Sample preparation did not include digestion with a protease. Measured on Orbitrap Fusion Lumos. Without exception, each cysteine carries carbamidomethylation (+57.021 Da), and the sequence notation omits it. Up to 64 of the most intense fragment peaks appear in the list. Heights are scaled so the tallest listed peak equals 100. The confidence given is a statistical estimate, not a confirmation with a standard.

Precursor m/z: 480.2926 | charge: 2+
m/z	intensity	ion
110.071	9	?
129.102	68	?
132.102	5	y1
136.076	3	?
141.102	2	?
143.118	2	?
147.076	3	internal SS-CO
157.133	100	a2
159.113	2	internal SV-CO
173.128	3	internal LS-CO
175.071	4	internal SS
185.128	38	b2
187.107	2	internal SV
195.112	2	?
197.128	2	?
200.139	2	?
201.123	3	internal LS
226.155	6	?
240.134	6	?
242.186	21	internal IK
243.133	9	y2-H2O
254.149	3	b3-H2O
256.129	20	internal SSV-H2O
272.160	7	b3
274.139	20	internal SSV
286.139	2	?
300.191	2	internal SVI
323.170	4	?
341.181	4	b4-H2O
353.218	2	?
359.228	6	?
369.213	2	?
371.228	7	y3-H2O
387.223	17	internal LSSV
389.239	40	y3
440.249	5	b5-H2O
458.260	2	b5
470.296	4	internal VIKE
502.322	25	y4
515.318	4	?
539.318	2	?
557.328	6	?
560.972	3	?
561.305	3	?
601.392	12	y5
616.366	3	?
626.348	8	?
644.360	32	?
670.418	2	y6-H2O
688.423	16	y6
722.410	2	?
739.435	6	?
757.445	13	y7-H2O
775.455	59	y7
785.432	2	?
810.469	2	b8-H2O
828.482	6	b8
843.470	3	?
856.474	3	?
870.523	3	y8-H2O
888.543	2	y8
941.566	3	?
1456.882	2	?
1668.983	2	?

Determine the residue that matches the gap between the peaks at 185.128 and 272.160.
gap=87.032; residue=serine (S); residue mass=87.032

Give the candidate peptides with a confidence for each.
ALSSVIKEL
Confidence: confident

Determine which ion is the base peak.
The peak at m/z 157.133 belongs to a2, i.e. the first 2 residues (AL), charge 1+, minus CO.

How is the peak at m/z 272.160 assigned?
The identity of the m/z 272.160 peak is b3: the first 3 residues (ALS), charge 1+.